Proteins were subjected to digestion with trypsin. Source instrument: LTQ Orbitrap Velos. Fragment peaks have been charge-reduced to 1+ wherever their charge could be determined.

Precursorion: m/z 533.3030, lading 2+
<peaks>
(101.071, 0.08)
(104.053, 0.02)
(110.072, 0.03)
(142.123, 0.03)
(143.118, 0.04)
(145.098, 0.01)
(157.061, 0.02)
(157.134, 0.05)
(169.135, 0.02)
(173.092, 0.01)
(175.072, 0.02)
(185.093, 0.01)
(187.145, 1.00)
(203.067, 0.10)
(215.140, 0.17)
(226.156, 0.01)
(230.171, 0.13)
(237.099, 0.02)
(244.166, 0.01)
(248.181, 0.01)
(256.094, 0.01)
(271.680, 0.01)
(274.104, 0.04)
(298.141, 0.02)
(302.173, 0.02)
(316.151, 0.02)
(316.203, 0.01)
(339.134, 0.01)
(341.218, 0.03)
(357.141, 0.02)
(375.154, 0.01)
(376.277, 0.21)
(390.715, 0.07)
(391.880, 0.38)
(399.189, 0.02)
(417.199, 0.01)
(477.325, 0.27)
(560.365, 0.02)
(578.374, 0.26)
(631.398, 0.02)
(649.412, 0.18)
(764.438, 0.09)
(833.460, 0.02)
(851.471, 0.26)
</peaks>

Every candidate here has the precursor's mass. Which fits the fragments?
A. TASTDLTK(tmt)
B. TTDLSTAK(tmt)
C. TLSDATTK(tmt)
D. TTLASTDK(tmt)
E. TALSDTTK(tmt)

Option C. b and y ions with a match: 3 for A, 1 for B, 9 for C, 1 for D and 5 for E.

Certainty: 99%
Fragment ions: 187.145 a2 | 477.325 y2 | 578.374 y3 | 851.471 y6 | 376.277 y1 | 649.412 y4 | 215.140 b2 | 230.171 intact tag | 203.067 internal SD | 764.438 y5 | 274.104 internal SDA | 833.460 y6-H2O | 175.072 internal SD-CO | 302.173 b3 | 631.398 y4-H2O | 298.141 internal LSD-H2O | 560.365 y3-H2O | 316.151 internal LSD | 399.189 b4-H2O | 173.092 internal AT | 316.203 y4-H2O²⁺ | 375.154 internal SDAT | 417.199 b4 | 256.094 internal SDA-H2O | 145.098 internal AT-CO